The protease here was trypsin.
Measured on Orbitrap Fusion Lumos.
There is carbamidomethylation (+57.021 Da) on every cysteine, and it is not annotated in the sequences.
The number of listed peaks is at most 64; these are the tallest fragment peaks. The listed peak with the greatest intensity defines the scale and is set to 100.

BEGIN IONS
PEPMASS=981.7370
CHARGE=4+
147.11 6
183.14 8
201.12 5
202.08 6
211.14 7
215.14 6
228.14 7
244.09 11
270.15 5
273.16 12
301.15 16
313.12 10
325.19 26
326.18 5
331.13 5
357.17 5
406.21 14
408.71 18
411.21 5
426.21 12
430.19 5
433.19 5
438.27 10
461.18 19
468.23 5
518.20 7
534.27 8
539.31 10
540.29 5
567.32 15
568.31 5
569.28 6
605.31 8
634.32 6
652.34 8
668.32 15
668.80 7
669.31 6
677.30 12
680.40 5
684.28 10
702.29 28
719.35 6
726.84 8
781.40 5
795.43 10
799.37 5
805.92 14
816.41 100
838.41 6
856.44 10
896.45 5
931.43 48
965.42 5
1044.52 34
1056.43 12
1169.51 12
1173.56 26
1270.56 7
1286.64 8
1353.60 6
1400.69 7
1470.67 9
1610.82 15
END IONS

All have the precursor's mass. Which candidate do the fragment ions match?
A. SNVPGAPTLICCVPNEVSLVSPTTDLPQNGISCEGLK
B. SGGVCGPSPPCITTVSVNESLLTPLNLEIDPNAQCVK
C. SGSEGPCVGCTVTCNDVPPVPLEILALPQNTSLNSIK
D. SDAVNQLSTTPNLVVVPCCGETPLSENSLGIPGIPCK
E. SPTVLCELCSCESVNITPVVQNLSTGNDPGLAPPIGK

Select B (SGGVCGPSPPCITTVSVNESLLTPLNLEIDPNAQCVK). The counts of b and y ions that match are 3 for A, 24 for B, 1 for C, 1 for D and 2 for E.

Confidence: 99%
Annotated peaks: {"147.11": "y1", "406.21": "y3", "534.27": "y4", "605.31": "y5", "719.35": "y6", "816.41": "y7", "408.71": "y7++", "931.43": "y8", "1044.52": "y9", "1173.56": "y10", "1286.64": "y11", "1400.69": "y12", "1610.82": "y14", "805.92": "y14++", "856.44": "y15++", "202.08": "b3", "301.15": "b4", "461.18": "b5", "518.20": "b6", "702.29": "b8", "1056.43": "b11", "1169.51": "b12", "1270.56": "b13", "1470.67": "b15", "684.28": "b8-H2O", "1353.60": "b14-H2O", "273.16": "a4", "433.19": "a5", "201.12": "internal TV", "215.14": "internal IT", "244.09": "internal NE", "313.12": "internal NES-H2O", "325.19": "internal PLN", "331.13": "internal NES", "430.19": "internal SVNE", "438.27": "internal PLNL", "468.23": "internal PPCI", "567.32": "internal PLNLE", "680.40": "internal PLNLEI"}